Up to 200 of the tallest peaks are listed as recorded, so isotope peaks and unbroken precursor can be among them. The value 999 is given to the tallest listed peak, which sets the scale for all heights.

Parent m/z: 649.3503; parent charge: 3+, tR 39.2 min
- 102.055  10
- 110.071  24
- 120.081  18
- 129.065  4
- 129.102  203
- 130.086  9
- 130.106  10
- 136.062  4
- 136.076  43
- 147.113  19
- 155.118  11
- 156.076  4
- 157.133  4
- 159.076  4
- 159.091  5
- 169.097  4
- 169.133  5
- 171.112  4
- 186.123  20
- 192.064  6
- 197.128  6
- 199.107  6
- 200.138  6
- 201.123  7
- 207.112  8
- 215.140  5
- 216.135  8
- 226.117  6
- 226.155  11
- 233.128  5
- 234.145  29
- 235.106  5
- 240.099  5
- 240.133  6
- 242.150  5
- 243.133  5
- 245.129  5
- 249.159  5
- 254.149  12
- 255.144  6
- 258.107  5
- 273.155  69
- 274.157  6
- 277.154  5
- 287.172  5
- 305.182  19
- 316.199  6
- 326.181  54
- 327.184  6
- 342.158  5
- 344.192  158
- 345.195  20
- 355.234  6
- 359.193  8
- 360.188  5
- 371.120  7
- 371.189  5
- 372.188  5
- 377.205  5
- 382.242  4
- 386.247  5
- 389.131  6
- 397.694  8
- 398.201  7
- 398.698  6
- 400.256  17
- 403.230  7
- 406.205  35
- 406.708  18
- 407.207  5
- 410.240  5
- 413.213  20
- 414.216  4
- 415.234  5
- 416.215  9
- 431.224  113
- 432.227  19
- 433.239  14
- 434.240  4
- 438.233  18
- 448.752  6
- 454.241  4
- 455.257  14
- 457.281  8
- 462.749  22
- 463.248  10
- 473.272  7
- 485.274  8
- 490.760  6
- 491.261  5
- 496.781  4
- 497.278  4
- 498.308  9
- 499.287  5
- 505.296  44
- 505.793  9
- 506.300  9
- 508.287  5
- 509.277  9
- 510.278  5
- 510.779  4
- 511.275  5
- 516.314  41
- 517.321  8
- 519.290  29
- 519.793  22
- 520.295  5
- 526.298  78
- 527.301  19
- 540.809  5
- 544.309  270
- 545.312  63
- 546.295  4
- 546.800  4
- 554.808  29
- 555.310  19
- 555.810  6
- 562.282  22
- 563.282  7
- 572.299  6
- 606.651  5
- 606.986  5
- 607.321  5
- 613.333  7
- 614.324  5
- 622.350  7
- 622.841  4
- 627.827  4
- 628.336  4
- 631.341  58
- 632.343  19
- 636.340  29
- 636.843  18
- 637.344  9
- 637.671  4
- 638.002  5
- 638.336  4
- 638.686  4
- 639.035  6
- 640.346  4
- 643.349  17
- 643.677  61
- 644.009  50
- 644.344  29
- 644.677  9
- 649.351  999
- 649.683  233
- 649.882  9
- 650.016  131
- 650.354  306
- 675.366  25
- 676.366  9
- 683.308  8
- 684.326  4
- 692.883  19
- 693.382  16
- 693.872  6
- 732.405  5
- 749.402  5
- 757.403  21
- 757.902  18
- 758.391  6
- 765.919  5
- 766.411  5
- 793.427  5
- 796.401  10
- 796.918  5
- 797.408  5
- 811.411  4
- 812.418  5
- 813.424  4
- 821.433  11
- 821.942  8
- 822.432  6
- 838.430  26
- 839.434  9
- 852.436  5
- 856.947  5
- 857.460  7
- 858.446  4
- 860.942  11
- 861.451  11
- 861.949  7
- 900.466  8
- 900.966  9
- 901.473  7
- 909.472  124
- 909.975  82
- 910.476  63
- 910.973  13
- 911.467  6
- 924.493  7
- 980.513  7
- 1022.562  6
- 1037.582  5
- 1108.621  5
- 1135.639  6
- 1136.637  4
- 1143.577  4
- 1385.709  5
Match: KPQERGDLIAYLEQASK (98%)
Precursor error: +1.1 ppm
Intensity explained: 56%
Bonds covered: 13 of 16
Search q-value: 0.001
Protein match: Cytochrome c (LOC103507048, A0A1S3CX88)
Species: Diaphorina citri
Order not shown by the fragments: E4-D7
Explained peaks: {"102.055": "E immonium", "129.102": "y1-H2O", "130.086": "y1-NH3", "130.106": "y1-H2O isotope", "136.076": "Y immonium", "147.113": "y1", "169.097": "b3-NH3++", "216.135": "y2-H2O", "226.155": "b2", "233.128": "b4-H2O++", "234.145": "y2", "287.172": "y3-H2O", "305.182": "y3", "397.694": "b7-NH3++", "406.205": "b7++", "406.708": "b7++ isotope", "407.207": "b7++ 2nd isotope", "415.234": "y4-H2O", "416.215": "y4-NH3", "433.239": "y4", "434.240": "y4 isotope", "462.749": "b8++", "463.248": "b8++ isotope", "519.290": "b9++", "519.793": "b9++ isotope", "520.295": "b9++ 2nd isotope", "546.295": "b10-NH3++", "546.800": "b10-NH3++ isotope", "554.808": "b10++", "555.310": "b10++ isotope", "555.810": "b10++ 2nd isotope", "562.282": "y5", "563.282": "y5 isotope", "606.651": "y16+++", "606.986": "y16+++ isotope", "607.321": "y16+++ 2nd isotope", "627.827": "b11-NH3++", "636.340": "b11++", "636.843": "b11++ isotope", "637.344": "b11++ 2nd isotope", "643.349": "precursor-H2O+++", "643.677": "precursor-NH3+++", "644.009": "precursor-NH3+++ isotope", "644.344": "precursor-NH3+++ 2nd isotope", "644.677": "precursor-NH3+++ 3rd isotope", "649.351": "precursor+++", "649.683": "precursor+++ isotope", "650.016": "precursor+++ 2nd isotope", "675.366": "y6", "676.366": "y6 isotope", "683.308": "int. PQERGD", "692.883": "b12++", "693.382": "b12++ isotope", "757.403": "b13++", "757.902": "b13++ isotope", "796.918": "y14++", "811.411": "b7", "821.433": "b14++", "821.942": "b14++ isotope", "838.430": "y7", "839.434": "y7 isotope", "852.436": "y15-NH3++", "856.947": "b15++", "860.942": "y15++", "861.451": "y15++ isotope", "861.949": "y15++ 2nd isotope", "900.466": "b16++", "900.966": "b16++ isotope", "901.473": "b16++ 2nd isotope", "909.472": "y8", "910.476": "y8 isotope", "924.493": "b8", "1037.582": "b9", "1135.639": "y10", "1136.637": "y10 isotope"}

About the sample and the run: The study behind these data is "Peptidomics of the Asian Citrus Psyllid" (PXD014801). Derived from Diaphorina citri. The peptides were measured without protease digestion. What were the spectra measured on? Orbitrap Fusion Lumos.